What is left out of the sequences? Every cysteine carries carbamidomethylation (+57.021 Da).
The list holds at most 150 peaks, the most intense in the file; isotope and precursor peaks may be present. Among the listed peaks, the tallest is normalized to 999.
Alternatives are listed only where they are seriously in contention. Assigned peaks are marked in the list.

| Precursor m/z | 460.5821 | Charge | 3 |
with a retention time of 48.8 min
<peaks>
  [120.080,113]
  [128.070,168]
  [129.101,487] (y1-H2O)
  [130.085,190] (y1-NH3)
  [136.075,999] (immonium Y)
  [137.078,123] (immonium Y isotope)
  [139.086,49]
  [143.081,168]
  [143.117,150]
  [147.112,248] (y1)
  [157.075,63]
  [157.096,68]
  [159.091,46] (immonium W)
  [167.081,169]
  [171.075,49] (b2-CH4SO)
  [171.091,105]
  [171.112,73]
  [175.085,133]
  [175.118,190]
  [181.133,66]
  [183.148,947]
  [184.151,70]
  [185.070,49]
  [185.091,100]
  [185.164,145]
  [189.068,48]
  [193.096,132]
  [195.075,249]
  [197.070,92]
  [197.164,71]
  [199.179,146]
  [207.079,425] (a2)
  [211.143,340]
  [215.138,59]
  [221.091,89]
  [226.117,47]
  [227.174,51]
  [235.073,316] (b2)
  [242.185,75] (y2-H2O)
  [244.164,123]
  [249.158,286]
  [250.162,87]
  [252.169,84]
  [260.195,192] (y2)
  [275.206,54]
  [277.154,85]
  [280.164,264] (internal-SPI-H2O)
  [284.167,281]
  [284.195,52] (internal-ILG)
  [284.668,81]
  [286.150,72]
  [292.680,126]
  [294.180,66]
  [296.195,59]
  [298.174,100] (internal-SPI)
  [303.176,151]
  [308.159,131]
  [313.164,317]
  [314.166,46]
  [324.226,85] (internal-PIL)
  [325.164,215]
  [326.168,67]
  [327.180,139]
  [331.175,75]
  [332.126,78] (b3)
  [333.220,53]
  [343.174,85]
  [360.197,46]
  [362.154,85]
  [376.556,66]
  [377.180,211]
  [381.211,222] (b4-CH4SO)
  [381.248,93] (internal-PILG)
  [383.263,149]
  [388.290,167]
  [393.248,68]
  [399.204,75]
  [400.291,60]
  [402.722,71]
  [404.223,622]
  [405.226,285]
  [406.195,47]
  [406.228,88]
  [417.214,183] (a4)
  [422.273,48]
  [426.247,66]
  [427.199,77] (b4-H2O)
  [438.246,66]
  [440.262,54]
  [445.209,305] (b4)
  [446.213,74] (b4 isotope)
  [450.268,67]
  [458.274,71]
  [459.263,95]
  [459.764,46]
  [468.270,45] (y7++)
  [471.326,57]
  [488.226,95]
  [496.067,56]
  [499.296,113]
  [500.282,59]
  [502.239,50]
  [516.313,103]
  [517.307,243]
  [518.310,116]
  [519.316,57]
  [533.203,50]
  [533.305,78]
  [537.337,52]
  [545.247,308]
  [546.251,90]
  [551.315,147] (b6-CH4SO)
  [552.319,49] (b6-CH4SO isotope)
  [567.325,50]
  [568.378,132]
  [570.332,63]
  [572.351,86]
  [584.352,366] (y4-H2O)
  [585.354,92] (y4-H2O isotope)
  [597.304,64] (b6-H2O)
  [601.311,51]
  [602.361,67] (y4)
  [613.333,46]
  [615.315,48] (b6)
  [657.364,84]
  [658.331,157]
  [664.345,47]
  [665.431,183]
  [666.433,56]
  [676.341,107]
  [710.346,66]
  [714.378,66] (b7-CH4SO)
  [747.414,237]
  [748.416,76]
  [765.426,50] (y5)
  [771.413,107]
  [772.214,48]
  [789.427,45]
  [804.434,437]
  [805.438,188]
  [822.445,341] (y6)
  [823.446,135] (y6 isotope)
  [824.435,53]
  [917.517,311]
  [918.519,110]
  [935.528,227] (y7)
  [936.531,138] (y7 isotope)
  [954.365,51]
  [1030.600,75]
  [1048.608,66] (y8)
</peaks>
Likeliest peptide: M[+15.9949]SPILGYWK[+27.9949]IK
Probability: 75%
Observed mass: 1378.724 Da

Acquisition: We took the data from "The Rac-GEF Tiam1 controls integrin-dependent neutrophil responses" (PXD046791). Source species: Mus musculus. The sample: material: neutrophils; treatment: fMLP; bait GST-Rac1-G15A; extract: GST-Rac1-G15A pull-down, high-pH reversed-phase fractions. Digestion enzyme: trypsin. Instrument = Orbitrap Fusion Lumos; fragmentation = HCD.